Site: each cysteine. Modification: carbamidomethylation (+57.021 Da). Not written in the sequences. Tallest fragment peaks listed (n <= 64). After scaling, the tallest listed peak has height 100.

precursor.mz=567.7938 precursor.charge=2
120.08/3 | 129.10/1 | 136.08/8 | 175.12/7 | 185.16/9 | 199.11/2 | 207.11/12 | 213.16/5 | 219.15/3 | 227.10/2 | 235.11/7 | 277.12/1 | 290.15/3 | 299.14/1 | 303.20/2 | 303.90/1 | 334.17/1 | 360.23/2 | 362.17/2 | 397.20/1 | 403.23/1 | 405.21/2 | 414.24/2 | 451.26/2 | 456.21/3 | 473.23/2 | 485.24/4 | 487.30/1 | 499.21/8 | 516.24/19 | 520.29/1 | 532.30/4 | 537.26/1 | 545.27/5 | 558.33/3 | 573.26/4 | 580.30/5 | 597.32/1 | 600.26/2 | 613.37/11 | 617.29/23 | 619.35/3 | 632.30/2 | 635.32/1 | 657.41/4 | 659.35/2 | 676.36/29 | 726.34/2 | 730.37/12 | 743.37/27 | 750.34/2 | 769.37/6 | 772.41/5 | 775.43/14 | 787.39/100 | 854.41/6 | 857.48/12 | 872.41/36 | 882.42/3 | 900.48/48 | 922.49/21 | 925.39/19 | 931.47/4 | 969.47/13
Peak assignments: 175.12 [y1 +R] | 290.15 [y2 +D] | 516.24 [y4 +PE] | 617.29 [y5 +T] | 730.37 [y6 +L] | 787.39 [y7 +G] | 900.48 [y8 +L] | 235.11 [b2 +AY] | 405.21 [b4 +LG] | 619.35 [b6 +LT] | 499.21 [y4-NH3] | 600.26 [y5-NH3] | 207.11 [a2] | 199.11 [int(TP)] | 227.10 [int(PE)] | 334.17 [int(YLG)] | 136.08 [Imm-Y]
Peptide: AYLGLTPEDR
Match confidence: very high
Could also be: none in contention
Modified residues: none; Molecular formula: C50H79N13O17; Calculated monoisotopic mass: 1133.5717 Da; Mass error: +1.2 ppm; Bond coverage: 7 of 9; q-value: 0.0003; From protein: Nitroreductase domain-containing protein (PPAR00522_LOCUS21423, A0A7S0VSV4); Residues: 247-256; Order not shown by the fragments: A1-Y2, P7-E8

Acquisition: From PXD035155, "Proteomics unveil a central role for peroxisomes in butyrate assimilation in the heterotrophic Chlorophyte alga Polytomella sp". Sample source (organism): Polytomella sp. SAG 198.80. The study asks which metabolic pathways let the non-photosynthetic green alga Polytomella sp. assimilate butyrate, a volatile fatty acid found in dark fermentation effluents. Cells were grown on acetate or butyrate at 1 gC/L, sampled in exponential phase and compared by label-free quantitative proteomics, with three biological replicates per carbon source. The peptides result from digestion with trypsin. Instrument = Q Exactive HF.